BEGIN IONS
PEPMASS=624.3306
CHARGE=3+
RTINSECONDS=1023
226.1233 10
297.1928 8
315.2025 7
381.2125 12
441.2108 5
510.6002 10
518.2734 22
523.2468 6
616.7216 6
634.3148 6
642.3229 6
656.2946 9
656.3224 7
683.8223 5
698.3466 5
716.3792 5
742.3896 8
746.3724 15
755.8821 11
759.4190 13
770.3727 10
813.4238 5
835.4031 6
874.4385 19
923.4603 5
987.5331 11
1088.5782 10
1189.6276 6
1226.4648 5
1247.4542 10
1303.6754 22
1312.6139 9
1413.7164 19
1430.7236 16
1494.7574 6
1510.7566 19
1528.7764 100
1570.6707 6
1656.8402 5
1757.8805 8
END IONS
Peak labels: y3 +YAK (381.2125), y4 +H (518.2734), y6 +QI (759.4190), y7 +D (874.4385), y8 +I (987.5331), y9 +T (1088.5782), y10 +T (1189.6276), y11 +N (1303.6754), y12²⁺ +Q (716.3792), y13 +P (1528.7764), y6-NH3 (742.3896), y12-H2O (1413.7164), y13-H2O (1510.7566), y13-H2O²⁺ (755.8821), internal PQNT (441.2108)
Proposed peptide: AGTIPQNTTIDQIHYAK - high
Elemental formula: C82H131N23O27; Residues whose order the peaks leave open: A1-I4, Q12-I13, Y15-K17

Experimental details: Proteolytic enzyme: trypsin. Acquired on timsTOF Pro.